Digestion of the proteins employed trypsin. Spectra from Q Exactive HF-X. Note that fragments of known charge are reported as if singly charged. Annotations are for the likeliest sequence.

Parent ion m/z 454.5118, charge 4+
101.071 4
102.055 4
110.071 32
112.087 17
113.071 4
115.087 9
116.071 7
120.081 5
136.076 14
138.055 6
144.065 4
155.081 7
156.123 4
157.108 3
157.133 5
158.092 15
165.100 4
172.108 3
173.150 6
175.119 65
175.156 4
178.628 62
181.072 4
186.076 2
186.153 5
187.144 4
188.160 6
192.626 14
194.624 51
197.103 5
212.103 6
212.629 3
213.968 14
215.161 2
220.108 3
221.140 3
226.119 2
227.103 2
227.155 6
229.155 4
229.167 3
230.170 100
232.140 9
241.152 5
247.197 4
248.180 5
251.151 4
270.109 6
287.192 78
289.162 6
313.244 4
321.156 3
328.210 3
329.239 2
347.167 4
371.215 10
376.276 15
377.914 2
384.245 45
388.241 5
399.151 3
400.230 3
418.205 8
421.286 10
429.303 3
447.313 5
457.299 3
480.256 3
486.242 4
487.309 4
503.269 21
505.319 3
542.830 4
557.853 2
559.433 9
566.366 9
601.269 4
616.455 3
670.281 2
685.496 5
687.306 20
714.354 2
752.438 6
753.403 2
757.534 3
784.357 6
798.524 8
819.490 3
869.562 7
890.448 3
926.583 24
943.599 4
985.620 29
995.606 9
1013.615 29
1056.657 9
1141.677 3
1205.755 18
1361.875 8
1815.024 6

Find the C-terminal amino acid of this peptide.
That is arginine (R).

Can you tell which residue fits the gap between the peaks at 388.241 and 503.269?
The observed gap, 115.028, agrees with the residue mass of aspartate (D), 115.027.

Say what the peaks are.
175.119 (y1+ +R); 388.241 (y3+ +GR); 194.624 (y3++); 503.269 (y4+ +D); 798.524 (b4+); 869.562 (b5+ +A); 926.583 (b6+ +G); 1013.615 (b7+ +S); 542.830 (b8++ +A); 157.108 (y1-H2O+); 158.092 (y1-NH3+); 371.215 (y3-NH3+); 486.242 (y4-NH3+); 601.269 (y5-NH3+); 714.354 (y6-NH3+); 995.606 (b7-H2O+); 559.433 (a1+); 616.455 (a2+); 985.620 (a7+); 1815.024 (p+); 212.103 (internal GPG); 226.119 (internal PGA); 112.087 (immonium R-NH3); 230.170 (whole tag)

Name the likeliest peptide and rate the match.
[+229.1629]-K[+229.1629]GPGAGSALDDGRR
Posterior probability: 99%